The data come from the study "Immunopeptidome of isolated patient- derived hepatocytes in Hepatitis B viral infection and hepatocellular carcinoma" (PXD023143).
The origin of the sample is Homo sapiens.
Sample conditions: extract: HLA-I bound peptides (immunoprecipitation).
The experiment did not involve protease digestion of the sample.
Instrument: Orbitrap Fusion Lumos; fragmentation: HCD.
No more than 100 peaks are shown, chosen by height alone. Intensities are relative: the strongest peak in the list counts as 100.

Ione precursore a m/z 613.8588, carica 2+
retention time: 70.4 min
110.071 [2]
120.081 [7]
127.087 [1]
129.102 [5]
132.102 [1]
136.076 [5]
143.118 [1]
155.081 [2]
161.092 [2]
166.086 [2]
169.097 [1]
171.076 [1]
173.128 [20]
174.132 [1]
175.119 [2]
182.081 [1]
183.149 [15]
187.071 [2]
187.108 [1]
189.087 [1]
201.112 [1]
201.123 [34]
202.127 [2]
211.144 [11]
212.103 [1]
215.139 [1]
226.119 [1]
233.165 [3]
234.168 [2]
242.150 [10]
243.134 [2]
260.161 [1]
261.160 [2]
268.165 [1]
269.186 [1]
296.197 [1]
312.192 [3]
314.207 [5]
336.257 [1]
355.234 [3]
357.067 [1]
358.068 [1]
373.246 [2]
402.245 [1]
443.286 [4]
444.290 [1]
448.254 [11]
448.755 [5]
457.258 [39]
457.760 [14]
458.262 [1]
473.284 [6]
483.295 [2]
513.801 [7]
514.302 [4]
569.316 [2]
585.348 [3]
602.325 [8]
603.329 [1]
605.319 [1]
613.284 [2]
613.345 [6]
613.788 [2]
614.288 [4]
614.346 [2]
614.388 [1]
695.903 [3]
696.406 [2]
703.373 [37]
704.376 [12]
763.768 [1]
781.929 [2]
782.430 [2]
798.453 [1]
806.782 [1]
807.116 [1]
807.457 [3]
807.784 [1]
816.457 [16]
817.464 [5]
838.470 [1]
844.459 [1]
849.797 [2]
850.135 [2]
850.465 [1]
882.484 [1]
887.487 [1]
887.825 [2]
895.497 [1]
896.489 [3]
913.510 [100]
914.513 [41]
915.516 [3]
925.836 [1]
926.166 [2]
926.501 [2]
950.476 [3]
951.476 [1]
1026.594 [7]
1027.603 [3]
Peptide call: SLLPLTEANLR [99%]
Modifications: none; Molecular formula: C54H95N15O17; Theoretical neutral mass: 1225.7030 Da; Precursor error: +0.0 ppm; Share of listed intensity explained: 77%; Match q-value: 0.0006; Species: Homo sapiens; Precursor neutral mass: 1225.703 Da; Stretches of unproven order: S1-L2, N9-L10
Peak annotations: 173.128 a2+, 174.132 a2+ M+1, 175.119 y1+, 183.149 int LP-CO, 201.123 b2+, 202.127 b2+ M+1, 211.144 int LP, 215.139 int LT, 296.197 b3-H2O+, 312.192 int PLT, 314.207 b3+, 402.245 y3+, 448.254 y8-H2O++, 448.755 y8-H2O++ M+1, 457.258 y8++, 457.760 y8++ M+1, 458.262 y8++ M+2, 473.284 y4+, 513.801 y9++, 514.302 y9++ M+1, 602.325 y5+, 603.329 y5+ M+1, 703.373 y6+, 704.376 y6+ M+1, 798.453 y7-H2O+, 807.457 b8-H2O+, 816.457 y7+, 817.464 y7+ M+1, 895.497 y8-H2O+, 896.489 y8-NH3+, 913.510 y8+, 914.513 y8+ M+1, 915.516 y8+ M+2, 1026.594 y9+, 1027.603 y9+ M+1